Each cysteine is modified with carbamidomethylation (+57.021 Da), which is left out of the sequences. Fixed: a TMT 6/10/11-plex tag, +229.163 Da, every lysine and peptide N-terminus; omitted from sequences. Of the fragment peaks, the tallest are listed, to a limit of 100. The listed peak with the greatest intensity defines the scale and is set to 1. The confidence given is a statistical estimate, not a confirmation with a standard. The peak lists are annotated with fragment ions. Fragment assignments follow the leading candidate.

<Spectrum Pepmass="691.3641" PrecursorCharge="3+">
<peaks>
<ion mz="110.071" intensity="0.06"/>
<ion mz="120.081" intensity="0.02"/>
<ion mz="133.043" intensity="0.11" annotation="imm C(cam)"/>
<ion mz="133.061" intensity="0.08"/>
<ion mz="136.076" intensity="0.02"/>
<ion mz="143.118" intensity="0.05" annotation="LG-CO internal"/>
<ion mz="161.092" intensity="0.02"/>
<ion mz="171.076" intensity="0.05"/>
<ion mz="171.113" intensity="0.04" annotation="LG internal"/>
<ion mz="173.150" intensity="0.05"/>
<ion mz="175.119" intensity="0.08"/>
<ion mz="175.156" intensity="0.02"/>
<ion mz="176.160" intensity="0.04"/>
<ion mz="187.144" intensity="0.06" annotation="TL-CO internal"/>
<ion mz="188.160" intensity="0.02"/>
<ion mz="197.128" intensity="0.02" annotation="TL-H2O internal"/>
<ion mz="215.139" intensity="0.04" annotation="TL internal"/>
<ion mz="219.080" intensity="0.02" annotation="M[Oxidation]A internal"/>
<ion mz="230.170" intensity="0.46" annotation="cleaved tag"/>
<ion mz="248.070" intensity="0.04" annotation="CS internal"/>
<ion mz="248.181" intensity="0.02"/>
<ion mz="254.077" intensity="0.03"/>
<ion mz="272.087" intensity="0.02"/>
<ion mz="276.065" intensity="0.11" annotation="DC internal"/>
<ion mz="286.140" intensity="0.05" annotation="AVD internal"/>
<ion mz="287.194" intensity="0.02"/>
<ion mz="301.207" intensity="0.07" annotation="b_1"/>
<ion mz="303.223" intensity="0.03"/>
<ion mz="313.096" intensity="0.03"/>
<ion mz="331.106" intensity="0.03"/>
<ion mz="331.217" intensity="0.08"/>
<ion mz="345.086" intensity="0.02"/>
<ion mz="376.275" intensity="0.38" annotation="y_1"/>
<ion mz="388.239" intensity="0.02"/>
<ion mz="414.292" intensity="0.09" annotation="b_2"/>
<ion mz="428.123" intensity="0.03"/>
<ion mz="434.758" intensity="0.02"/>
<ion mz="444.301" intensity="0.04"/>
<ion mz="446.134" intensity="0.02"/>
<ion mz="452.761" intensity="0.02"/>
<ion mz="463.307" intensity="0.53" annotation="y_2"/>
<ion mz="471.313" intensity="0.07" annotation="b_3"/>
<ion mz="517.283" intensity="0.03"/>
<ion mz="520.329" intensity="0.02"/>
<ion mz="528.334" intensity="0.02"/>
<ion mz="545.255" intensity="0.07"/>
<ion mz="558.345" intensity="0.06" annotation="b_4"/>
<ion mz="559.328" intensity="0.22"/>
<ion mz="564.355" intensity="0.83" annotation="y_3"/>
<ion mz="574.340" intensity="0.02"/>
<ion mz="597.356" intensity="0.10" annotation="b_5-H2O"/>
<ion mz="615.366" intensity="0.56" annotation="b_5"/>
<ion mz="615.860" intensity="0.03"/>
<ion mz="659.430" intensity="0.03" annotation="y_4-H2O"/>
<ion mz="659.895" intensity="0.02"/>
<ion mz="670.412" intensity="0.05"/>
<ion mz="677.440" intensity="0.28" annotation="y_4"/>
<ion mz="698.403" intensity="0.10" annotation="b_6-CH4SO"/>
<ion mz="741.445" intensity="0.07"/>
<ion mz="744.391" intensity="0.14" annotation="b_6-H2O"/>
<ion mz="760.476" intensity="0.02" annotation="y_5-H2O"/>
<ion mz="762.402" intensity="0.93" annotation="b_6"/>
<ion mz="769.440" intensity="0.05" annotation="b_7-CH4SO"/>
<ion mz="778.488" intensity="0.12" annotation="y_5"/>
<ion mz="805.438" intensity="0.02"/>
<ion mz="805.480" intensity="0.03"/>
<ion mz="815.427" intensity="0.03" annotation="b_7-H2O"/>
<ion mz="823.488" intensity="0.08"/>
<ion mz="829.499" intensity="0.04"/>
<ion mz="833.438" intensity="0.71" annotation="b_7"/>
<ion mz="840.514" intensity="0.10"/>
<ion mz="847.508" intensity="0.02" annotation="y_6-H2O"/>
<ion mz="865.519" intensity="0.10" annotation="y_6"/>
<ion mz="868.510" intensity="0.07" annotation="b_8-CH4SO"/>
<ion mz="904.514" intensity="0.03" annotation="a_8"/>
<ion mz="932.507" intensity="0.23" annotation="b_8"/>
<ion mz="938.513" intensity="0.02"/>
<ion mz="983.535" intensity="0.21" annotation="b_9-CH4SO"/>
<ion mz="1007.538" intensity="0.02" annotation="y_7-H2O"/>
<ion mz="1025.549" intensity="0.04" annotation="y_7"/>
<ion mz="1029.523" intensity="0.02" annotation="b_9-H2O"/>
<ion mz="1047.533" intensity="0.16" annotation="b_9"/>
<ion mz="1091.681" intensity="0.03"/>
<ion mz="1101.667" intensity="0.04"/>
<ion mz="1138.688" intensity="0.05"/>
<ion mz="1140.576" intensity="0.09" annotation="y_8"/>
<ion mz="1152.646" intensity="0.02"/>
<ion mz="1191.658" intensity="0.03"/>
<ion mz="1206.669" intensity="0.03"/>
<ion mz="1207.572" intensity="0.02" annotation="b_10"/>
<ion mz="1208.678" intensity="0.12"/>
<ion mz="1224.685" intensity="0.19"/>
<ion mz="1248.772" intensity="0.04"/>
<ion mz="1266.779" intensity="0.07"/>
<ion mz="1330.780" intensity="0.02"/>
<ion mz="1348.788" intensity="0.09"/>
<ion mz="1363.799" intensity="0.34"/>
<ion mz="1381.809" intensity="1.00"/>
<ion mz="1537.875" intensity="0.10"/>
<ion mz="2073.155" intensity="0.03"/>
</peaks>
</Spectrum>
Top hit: ALGSGM[Oxidation]AVDCSTLTSK
Probability correct: 0.99
Not ruled out: n/a
PTMs: oxidation on M6 | Explained intensity: 64% | Protein's organism: Homo sapiens | Neutral mass: 2071.070 Da | Stretches of unproven order: none

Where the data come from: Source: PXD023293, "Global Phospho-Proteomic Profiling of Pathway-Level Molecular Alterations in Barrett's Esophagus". Taxonomy: Homo sapiens. Recorded for this sample: material: esophageal biopsy; multiplexed: Barrett's esophagus, paired adjacent normal and non-Barrett's control biopsies. Proteolysis was carried out with trypsin. The peptides were measured on Q Exactive HF-X. Multiply charged fragments may be listed at their singly charged m/z, since the data were charge-deconvoluted.